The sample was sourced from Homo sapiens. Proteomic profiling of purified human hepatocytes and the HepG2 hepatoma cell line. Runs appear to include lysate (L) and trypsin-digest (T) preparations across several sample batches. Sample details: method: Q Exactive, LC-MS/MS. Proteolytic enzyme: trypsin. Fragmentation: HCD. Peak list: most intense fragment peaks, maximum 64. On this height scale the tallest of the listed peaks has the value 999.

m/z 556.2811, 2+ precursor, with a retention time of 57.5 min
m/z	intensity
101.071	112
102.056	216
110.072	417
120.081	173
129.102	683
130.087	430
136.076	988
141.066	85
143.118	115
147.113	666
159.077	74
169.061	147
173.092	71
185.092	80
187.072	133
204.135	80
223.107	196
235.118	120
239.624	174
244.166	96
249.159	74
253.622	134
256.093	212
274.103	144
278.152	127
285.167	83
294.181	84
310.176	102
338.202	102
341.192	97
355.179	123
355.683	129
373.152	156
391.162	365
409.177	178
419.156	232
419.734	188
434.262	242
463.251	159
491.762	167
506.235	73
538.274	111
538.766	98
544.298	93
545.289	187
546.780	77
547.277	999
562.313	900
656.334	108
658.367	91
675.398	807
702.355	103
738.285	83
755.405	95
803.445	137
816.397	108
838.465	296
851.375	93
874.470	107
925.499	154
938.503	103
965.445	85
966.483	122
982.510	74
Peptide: EGSYIQRMK
P(correct): 99%
Mods: none; Theoretical neutral mass: 1110.5492 Da; Precursor mass error: -1.4 ppm; Matched intensity: 66%; Cleavages seen: 8 of 8; Protein: General vesicular transport factor p115 (USO1, O60763); Neutral mass: 1110.548 Da
Fragment assignments:
547.28,prec-H2O^2+
136.08,imm Y
562.31,y4
675.40,y5
129.10,y1-H2O
147.11,y1
130.09,y1-NH3
838.47,y6
434.26,y3
419.16,b4-H2O
102.06,a1
256.09,b3-H2O
419.73,y6^2+
545.29,y4-NH3
491.76,y8^2+
463.25,y7^2+
925.50,y7
169.06,b2-H2O
274.10,b3
187.07,b2
278.15,y2
101.07,imm Q
816.40,b7-H2O
338.20,y5^2+
658.37,y5-NH3
965.45,b8
285.17,int QR
982.51,y8
159.08,a2